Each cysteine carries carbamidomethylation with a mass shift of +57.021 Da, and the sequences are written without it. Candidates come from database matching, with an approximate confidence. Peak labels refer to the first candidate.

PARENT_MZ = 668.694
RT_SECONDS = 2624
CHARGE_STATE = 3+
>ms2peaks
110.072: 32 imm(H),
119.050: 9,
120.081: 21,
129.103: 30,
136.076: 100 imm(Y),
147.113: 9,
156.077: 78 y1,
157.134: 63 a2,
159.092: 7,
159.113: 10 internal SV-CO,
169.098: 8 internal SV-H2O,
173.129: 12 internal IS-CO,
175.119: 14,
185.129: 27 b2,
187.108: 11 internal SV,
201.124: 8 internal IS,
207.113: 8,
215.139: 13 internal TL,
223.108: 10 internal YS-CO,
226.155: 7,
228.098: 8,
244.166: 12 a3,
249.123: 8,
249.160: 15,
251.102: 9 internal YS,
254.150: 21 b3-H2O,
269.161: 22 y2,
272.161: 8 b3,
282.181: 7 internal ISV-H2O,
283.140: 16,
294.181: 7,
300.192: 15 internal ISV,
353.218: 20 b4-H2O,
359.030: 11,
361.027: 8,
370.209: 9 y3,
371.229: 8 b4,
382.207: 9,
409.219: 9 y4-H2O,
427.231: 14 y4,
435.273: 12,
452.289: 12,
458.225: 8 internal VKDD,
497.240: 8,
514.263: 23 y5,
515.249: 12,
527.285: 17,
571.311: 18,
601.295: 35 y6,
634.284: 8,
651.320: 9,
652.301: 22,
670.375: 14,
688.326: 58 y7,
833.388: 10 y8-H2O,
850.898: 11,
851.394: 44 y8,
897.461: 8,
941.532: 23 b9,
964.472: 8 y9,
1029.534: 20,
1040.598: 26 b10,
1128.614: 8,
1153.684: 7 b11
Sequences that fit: {"AISVLVKDDVLYSSSGTLH": 0.99}
Chemical formula: C89H146N22O30; Calculated mass: 2003.0575 Da; Intensity explained: 68%; Cleavages seen: 13 of 18; Source protein: Vasoactive intestinal polypeptide receptor 2 (VIPR2, P41587); Position in protein: 173-191; Protein's organism: Homo sapiens; Order taken from the database: A1-I2, L5-D9

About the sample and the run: Sampled organism(s): Homo sapiens. The technique used to fragment the peptides was HCD.